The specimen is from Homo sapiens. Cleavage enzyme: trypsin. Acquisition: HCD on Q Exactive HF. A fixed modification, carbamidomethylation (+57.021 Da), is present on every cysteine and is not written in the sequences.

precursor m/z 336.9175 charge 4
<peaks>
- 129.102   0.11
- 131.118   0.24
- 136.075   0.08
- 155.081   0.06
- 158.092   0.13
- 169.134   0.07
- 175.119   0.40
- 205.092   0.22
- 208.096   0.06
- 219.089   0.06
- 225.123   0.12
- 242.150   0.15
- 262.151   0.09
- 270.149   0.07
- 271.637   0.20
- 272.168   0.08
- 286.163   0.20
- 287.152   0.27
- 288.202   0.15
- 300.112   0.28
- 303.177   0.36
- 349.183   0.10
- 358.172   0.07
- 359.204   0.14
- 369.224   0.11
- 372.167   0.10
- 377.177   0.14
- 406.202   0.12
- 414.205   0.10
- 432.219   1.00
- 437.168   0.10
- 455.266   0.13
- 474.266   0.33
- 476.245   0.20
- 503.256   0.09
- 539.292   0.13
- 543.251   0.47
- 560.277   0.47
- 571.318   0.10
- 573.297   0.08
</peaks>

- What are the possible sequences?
  CKPGYHVPGSSR (confidence 99%)

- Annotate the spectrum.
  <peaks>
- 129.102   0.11 none
- 131.118   0.24 none
- 136.075   0.08 imm Y
- 155.081   0.06 none
- 158.092   0.13 y1-NH3
- 169.134   0.07 none
- 175.119   0.40 y1
- 205.092   0.22 none
- 208.096   0.06 none
- 219.089   0.06 none
- 225.123   0.12 none
- 242.150   0.15 none
- 262.151   0.09 y2
- 270.149   0.07 none
- 271.637   0.20 none
- 272.168   0.08 none
- 286.163   0.20 none
- 287.152   0.27 none
- 288.202   0.15 none
- 300.112   0.28 none
- 303.177   0.36 none
- 349.183   0.10 y3
- 358.172   0.07 none
- 359.204   0.14 none
- 369.224   0.11 none
- 372.167   0.10 b6^2+
- 377.177   0.14 none
- 406.202   0.12 y4
- 414.205   0.10 none
- 432.219   1.00 none
- 437.168   0.10 none
- 455.266   0.13 none
- 474.266   0.33 none
- 476.245   0.20 none
- 503.256   0.09 y5
- 539.292   0.13 none
- 543.251   0.47 none
- 560.277   0.47 none
- 571.318   0.10 none
- 573.297   0.08 none
</peaks>

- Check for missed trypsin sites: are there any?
  No, none.

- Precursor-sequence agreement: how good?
  Theory gives m/z 336.9174; the error is then +0.3 ppm.

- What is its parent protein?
  Pappalysin-1 (PAPPA, Q13219), residues 1377 to 1388.

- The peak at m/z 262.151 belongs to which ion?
  The signal at m/z 262.151 corresponds to y2, namely the last 2 residues (SR), charge 1+.